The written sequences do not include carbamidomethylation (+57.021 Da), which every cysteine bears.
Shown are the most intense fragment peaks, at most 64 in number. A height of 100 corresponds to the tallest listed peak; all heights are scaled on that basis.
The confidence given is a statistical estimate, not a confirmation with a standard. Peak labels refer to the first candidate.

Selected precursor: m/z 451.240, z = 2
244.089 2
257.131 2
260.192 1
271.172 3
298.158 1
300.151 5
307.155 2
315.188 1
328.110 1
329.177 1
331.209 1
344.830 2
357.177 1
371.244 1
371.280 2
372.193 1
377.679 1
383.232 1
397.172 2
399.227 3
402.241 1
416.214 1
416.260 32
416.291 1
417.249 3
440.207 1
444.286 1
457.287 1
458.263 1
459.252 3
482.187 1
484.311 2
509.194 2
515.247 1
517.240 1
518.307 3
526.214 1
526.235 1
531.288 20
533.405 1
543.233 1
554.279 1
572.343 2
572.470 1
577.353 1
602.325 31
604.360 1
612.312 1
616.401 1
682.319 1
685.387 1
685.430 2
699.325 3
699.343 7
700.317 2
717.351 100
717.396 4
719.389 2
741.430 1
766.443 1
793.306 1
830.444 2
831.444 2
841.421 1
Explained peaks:
416.260,y(4)
531.288,y(5)
602.325,y(6)
717.351,y(7)
830.444,y(8)
699.343,y(7)-H2O
700.317,y(7)-NH3
357.177,internal DGAL
Likeliest peptide: ALDADGALR (confidence 0.99)
Formula: C37H64N12O14
Theoretical neutral mass: 900.4665 Da
Matched intensity: 68%
Bond coverage: 5 of 8
Source protein: biotin--[biotin carboxyl-carrier protein] ligase (CCNA_02014, A0A0H3C9M0)
Taxon: Caulobacter vibrioides
Residues whose order the peaks leave open: G6-R9

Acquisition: The origin of the sample is Caulobacter vibrioides NA1000. Sample conditions: strain: NA1000; medium: PYE. Cleavage enzyme: trypsin. Instrument for these spectra: timsTOF Pro.